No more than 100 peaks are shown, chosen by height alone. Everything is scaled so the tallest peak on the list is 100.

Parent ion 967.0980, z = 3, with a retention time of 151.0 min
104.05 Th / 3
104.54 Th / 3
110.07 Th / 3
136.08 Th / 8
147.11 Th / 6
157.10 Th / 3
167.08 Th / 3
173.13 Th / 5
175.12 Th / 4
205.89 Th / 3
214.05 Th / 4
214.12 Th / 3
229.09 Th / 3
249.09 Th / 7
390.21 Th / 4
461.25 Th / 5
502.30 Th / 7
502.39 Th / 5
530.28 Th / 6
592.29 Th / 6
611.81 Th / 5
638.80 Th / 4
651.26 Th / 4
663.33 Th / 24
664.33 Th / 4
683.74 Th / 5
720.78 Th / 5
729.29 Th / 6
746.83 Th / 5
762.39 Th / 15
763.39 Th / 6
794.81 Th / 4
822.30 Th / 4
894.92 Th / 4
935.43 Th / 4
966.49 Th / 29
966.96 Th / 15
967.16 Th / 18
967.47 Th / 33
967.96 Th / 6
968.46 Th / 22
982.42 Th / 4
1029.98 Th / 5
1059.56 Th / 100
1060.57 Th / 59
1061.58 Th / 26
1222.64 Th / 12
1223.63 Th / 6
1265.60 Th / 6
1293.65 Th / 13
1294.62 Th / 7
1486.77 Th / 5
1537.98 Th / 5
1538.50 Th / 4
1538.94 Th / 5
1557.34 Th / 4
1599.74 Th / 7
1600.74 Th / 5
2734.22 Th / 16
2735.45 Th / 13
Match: TM[Oxidation]NNSAENHTANSSMAYPSLVAMASQR (fairly high, 90%)
Modifications: oxidation on M2
Molecular formula: C116H187N37O44S3
Theoretical neutral mass: 2898.2695 Da
Mass error: +0.9 ppm
Cleavages seen: 11 of 26
Organism: Homo sapiens
Order not fixed by the main ion series: T1-M2, N3-N12, S13-M15, P18-L20, S25-Q26
Ions assigned: 104.05 is M immonium, 110.07 is H immonium, 136.08 is Y immonium, 175.12 is y(1), 229.09 is internal NN, 249.09 is b(2), 390.21 is y(3), 461.25 is y(4), 530.28 is y(10)^2+, 592.29 is y(5), 611.81 is y(11)^2+, 651.26 is b(12)^2+, 663.33 is y(6), 664.33 is y(6) isotope, 729.29 is b(14)-18^2+, 762.39 is y(7), 763.39 is y(7) isotope, 794.81 is b(15)-18^2+, 1059.56 is y(10), 1060.57 is y(10) isotope, 1061.58 is y(10) 2nd isotope, 1222.64 is y(11), 1223.63 is y(11) isotope, 1293.65 is y(12), 2734.22 is y(26)-64

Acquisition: The sample derives from Homo sapiens. Proteins were digested with trypsin. The data were collected using HCD fragmentation.